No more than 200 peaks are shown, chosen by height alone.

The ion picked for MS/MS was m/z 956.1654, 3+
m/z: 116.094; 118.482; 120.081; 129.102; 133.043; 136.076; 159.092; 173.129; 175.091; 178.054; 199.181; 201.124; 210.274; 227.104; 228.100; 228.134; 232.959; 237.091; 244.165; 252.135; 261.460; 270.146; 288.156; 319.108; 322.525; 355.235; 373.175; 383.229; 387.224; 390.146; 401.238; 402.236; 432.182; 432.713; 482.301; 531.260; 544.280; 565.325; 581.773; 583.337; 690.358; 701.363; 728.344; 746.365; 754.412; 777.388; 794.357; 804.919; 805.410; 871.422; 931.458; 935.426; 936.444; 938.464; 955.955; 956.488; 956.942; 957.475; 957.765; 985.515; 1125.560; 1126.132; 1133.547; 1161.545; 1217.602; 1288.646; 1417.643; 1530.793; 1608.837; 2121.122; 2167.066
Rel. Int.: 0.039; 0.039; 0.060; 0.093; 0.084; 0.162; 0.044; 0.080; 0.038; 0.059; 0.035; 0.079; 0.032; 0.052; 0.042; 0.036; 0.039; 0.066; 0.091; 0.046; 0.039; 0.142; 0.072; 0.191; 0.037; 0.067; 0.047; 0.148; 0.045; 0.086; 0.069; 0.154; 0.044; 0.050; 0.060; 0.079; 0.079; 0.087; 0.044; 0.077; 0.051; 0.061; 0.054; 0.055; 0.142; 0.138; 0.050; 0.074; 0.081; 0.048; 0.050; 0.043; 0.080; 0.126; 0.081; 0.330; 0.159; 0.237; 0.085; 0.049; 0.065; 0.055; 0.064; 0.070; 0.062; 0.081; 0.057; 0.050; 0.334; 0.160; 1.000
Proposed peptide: LSSLVTVPSSTWPSQTVIC[Carbamidomethyl]NVAHPASK (prob. 0.90)
Chemical formula: C126H204N34O40S; Explained intensity: 39%; Bonds covered: 8 of 26
Fragment annotation: 2167.066 y20, 1608.837 y15, 402.236 y4, 383.229 b4-H2O, 270.146 y5(2+), 129.102 y1-H2O, 133.043 imm(C(cam)), 173.129 a2, 201.124 b2, 583.337 b6-H2O, 804.919 y15(2+), 288.156 b3, 401.238 b4, 1133.547 y21(2+), 482.301 b5-H2O, 373.175 int. PSST, 387.224 int. SSLV, 159.092 imm(W)

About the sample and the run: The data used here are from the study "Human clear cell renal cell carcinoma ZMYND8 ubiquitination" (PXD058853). The sample material stems from Homo sapiens. Recorded for this sample: strain: HEK293T; material: cell lysate immunoprecipitate; genotype: overexpression of tagged ZMYND8, ubiquitin and SPOP. The digest was prepared with trypsin. Spectrometer: LTQ Orbitrap Elite. Where isotope peaks gave a fragment's charge, it was converted to its singly charged m/z.